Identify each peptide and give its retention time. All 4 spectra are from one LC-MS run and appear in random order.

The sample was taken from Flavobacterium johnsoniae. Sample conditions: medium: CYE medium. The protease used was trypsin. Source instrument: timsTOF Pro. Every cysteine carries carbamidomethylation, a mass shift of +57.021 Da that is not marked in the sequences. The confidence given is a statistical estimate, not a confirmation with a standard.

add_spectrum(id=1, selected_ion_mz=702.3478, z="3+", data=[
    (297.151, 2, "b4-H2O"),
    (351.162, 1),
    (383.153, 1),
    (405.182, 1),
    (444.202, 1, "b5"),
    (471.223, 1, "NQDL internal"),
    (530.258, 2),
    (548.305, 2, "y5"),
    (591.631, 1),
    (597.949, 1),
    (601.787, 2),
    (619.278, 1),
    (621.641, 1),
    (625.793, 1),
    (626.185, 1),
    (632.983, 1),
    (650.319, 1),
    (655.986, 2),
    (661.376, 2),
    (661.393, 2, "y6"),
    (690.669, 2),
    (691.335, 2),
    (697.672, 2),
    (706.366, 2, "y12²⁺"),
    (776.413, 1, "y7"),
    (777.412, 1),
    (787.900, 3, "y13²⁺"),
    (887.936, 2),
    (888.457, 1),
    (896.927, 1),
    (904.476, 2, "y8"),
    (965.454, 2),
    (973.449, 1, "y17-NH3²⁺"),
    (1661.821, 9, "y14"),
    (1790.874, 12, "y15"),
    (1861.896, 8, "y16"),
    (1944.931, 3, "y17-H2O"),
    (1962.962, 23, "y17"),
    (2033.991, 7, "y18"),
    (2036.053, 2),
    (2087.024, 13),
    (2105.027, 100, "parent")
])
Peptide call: AATAESYKQHNQDLINSSK
Assignment confidence: firm
Recorded at 39.3 min

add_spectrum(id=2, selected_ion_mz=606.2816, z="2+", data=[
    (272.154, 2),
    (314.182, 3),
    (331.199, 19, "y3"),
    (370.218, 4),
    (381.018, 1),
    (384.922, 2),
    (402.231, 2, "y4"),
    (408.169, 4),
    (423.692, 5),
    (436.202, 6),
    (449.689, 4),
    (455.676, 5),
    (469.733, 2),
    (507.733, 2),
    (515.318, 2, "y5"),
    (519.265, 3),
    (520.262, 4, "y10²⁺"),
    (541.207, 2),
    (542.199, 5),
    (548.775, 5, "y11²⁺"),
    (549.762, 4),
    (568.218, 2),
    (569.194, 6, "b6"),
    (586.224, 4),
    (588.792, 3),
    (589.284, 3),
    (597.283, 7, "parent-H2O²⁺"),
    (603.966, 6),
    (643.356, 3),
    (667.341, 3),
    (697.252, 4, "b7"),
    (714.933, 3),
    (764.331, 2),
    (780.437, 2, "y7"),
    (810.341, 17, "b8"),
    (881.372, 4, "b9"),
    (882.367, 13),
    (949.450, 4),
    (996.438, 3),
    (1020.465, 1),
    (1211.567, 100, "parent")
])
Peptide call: N(deam)GGSDHQIAPSK
Assignment confidence: good
Recorded at 5.6 min

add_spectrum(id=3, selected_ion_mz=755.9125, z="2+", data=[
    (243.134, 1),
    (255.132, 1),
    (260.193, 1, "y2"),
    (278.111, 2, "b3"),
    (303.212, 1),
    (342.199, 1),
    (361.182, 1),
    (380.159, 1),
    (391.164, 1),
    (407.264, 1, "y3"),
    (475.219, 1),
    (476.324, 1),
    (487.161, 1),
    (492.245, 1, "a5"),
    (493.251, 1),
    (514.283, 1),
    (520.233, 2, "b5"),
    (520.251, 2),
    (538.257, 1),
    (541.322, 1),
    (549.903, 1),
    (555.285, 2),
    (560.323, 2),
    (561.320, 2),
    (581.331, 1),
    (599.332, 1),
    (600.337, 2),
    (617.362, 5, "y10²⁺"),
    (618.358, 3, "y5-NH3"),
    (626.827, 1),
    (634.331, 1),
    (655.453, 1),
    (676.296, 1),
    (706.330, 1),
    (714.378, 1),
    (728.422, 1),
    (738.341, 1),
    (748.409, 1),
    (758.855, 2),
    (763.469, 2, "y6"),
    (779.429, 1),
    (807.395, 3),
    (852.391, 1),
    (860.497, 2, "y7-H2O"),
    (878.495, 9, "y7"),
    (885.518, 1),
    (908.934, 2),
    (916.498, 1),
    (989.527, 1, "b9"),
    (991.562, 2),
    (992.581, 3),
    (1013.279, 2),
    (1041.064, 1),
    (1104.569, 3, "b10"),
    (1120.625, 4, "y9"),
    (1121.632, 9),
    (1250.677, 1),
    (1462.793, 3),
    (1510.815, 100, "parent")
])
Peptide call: GGYLQ(deam)IDKLDFIK
Assignment confidence: firm
Recorded at 73.6 min

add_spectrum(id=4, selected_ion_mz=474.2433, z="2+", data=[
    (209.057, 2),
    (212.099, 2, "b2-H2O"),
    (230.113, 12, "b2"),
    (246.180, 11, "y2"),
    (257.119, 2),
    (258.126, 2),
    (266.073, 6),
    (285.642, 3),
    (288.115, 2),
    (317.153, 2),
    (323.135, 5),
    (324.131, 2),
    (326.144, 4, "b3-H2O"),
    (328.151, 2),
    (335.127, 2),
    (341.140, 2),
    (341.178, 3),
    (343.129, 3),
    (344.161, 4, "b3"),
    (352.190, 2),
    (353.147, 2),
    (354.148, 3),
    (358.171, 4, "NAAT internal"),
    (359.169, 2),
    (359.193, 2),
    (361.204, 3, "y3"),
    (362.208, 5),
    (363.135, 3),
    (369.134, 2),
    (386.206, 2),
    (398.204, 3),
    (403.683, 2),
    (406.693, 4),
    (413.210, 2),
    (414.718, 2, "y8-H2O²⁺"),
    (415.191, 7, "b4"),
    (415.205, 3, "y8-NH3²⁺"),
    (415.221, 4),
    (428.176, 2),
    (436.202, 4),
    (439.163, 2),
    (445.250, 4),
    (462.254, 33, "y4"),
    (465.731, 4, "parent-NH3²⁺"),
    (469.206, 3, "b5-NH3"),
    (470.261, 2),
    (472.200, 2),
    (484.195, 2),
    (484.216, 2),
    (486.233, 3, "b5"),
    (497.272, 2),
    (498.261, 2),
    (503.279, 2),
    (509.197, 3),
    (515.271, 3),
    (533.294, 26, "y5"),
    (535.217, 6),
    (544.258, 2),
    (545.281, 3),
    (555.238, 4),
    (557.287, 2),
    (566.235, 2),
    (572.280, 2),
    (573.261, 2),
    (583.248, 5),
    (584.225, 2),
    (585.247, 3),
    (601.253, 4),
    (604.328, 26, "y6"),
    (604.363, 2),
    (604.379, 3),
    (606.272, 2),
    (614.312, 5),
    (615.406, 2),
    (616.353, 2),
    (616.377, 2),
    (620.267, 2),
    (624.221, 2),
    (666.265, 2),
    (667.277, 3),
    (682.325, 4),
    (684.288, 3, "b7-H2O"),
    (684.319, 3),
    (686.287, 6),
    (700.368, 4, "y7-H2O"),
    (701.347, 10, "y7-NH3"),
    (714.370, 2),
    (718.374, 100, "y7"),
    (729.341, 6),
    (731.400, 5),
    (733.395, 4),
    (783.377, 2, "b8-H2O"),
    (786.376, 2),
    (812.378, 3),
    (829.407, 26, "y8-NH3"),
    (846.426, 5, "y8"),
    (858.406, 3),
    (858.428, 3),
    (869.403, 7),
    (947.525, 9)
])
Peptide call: TQNAATDVK
Assignment confidence: firm
Recorded at 10.5 min